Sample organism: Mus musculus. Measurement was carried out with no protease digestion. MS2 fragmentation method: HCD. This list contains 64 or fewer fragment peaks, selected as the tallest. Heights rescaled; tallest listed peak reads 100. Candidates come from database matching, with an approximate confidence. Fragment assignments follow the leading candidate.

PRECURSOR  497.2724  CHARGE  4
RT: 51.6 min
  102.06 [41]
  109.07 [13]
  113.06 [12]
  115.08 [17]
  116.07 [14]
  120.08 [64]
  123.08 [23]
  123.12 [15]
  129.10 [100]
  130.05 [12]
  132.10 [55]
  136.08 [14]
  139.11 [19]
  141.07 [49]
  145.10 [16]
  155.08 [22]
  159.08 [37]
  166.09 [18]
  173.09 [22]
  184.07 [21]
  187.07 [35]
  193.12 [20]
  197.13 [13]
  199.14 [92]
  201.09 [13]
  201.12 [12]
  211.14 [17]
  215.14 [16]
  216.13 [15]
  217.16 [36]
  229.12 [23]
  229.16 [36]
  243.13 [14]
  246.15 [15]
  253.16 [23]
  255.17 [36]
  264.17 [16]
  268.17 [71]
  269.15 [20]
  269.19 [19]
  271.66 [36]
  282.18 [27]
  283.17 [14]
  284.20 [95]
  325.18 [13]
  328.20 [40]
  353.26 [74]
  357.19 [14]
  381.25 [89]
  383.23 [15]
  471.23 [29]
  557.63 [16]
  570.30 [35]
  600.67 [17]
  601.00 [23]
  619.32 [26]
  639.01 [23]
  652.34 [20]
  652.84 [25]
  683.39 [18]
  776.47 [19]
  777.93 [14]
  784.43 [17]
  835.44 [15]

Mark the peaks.
132.10 (y1 +L); 246.15 (y2 +N); 652.34 (y11²⁺); 600.67 (y15³⁺); 639.01 (y16³⁺ +D); 187.07 (b2 +AD); 471.23 (b4 +QR); 570.30 (b5 +V); 683.39 (b6 +L); 784.43 (b7 +T); 229.12 (y2-NH3); 159.08 (a2); 102.06 (imm(E)); 601.00 (y15³⁺+i); 652.84 (y11²⁺+i)

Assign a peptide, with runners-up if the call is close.
ADQRVLTAEEKKELENL
Chance of being right: 0.99

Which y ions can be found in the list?
y1, y2, y11, y15 and y16.

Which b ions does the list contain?
b2, b4, b5, b6 and b7.